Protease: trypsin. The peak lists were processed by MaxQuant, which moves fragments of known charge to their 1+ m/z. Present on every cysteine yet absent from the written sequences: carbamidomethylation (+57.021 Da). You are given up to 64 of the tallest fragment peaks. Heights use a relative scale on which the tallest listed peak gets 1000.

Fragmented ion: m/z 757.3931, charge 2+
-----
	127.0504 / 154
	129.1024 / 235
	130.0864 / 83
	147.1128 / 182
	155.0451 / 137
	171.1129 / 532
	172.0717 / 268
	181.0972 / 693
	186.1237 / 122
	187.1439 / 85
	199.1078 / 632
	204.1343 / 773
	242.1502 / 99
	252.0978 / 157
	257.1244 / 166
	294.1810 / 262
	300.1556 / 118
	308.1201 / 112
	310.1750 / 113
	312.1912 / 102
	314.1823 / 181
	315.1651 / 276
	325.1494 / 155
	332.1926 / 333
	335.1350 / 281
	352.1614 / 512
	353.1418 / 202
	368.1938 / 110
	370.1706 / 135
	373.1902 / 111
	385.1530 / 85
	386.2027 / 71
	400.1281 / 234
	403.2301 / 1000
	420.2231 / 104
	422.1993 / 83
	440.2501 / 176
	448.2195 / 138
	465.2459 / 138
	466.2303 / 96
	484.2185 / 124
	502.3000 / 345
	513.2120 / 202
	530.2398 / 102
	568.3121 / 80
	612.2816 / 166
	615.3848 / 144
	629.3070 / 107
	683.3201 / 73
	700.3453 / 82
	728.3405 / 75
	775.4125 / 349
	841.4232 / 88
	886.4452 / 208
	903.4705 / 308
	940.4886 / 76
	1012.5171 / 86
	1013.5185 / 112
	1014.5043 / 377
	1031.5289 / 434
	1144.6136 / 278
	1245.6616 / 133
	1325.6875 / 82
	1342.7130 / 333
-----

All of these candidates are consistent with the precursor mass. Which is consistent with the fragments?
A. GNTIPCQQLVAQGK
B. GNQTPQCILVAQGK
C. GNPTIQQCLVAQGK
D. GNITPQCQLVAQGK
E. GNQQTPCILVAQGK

Best fit: C
b and y ions that find a matching peak: 10 for A, 8 for B, 14 for C, 11 for D and 8 for E.

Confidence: very high
Marked peaks: y(1) +K (147.1128), y(2) +G (204.1343), y(3) +Q (332.1926), y(4) +A (403.2301), y(5) +V (502.3000), y(6) +L (615.3848), y(7) +C (775.4125), y(8) +Q (903.4705), y(9) +Q (1031.5289), y(10) +I (1144.6136), y(11) +T (1245.6616), y(12) +P (1342.7130), b(2) +GN (172.0717), b(4) +PT (370.1706), y(1)-H2O (129.1024), y(1)-NH3 (130.0864), y(2)-H2O (186.1237), y(3)-H2O (314.1823), y(3)-NH3 (315.1651), y(4)-NH3 (386.2027), y(8)-NH3 (886.4452), y(9)-NH3 (1014.5043), y(12)-NH3 (1325.6875), b(2)-NH3 (155.0451), b(3)-NH3 (252.0978), b(4)-H2O (352.1614), b(4)-NH3 (353.1418), b(5)-H2O (465.2459), b(5)-NH3 (466.2303), int VA (171.1129), int PT-H2O (181.0972), int PT (199.1078), int IQ (242.1502), int QQ (257.1244), int PTI-H2O (294.1810), int PTI (312.1912), int CLV (373.1902), int PTIQ (440.2501), int IQQC (530.2398), int PTIQQ (568.3121), int PTIQQC (728.3405)